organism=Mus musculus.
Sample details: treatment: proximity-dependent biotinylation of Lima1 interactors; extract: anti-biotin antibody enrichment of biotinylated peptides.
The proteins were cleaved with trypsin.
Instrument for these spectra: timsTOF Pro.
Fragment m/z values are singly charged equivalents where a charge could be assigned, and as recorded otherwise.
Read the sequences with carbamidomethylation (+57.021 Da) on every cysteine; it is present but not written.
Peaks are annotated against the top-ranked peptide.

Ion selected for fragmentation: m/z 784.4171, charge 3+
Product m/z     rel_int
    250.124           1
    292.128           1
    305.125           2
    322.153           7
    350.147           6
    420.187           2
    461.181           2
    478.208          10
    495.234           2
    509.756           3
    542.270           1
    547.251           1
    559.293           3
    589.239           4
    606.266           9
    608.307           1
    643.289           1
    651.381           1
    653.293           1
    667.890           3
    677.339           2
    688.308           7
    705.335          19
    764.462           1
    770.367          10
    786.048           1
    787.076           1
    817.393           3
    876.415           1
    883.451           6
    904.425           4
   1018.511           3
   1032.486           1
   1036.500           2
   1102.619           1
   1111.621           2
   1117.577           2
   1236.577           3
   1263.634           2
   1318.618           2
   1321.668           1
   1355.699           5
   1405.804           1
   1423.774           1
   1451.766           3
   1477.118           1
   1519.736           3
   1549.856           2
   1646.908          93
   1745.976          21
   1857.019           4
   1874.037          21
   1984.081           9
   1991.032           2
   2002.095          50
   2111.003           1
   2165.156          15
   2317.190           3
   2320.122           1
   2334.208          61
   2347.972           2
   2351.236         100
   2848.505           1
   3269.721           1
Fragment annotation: y18++ at 1102.619 | b14+ at 1646.908 | b15+ at 1745.976 | b16+ at 1874.037 | b16-NH3+ at 1857.019
Match: FCQGVLILKISLCNVQRM(ox)R (more likely than not)